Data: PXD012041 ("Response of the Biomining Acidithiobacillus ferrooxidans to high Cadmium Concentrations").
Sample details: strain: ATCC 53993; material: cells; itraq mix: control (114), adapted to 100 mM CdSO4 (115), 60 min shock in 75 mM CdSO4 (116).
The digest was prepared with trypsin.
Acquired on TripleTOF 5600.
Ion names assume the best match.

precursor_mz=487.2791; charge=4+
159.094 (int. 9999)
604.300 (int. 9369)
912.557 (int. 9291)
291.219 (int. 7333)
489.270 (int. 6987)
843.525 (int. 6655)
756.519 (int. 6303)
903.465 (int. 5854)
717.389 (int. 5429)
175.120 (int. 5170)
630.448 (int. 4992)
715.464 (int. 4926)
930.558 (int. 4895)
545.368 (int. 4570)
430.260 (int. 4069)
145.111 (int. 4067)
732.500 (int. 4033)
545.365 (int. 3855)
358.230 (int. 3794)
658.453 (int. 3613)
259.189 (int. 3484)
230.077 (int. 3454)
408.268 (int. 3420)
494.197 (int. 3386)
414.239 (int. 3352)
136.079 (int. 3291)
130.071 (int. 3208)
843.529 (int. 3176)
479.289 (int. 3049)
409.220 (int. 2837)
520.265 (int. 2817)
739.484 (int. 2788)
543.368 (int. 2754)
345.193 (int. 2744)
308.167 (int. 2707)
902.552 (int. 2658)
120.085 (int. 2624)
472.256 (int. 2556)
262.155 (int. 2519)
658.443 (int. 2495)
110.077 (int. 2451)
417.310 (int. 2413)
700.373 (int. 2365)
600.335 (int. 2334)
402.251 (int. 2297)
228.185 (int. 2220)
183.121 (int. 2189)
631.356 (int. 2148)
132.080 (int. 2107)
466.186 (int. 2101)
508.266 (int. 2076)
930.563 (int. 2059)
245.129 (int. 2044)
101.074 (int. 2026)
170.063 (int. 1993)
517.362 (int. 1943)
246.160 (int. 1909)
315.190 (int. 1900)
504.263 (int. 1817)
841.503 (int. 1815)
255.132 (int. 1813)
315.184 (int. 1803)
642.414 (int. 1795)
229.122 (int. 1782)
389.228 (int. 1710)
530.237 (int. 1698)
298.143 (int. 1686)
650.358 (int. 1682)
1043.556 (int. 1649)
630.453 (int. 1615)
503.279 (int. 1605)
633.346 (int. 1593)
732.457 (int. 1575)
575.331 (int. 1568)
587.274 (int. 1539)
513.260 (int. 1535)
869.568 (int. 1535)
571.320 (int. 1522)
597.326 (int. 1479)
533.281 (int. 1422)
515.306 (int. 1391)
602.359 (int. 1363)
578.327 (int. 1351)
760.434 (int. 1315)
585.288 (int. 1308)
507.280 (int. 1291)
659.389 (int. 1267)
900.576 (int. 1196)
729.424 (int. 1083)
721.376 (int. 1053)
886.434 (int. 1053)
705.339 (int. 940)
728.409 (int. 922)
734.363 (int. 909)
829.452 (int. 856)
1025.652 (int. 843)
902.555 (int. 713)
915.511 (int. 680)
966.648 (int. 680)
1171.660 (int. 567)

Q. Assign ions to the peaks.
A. {"175.120": "y1", "262.155": "y2", "489.270": "y4", "604.300": "y5", "717.389": "y6", "903.465": "y7", "417.310": "b1", "545.365": "b2", "658.453": "b3", "715.464": "b4", "843.529": "b5", "930.563": "b6", "729.424": "b10++", "245.129": "y2-NH3", "472.256": "y4-NH3", "587.274": "y5-NH3", "700.373": "y6-NH3", "886.434": "y7-NH3", "912.557": "b6-H2O", "1025.652": "b7-H2O", "517.362": "a2", "630.453": "a3", "159.094": "W immonium", "145.111": "tag ion"}

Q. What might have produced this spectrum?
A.
1. (itraq4)-K(itraq4)QIGQSIWLDNLSR (very strong)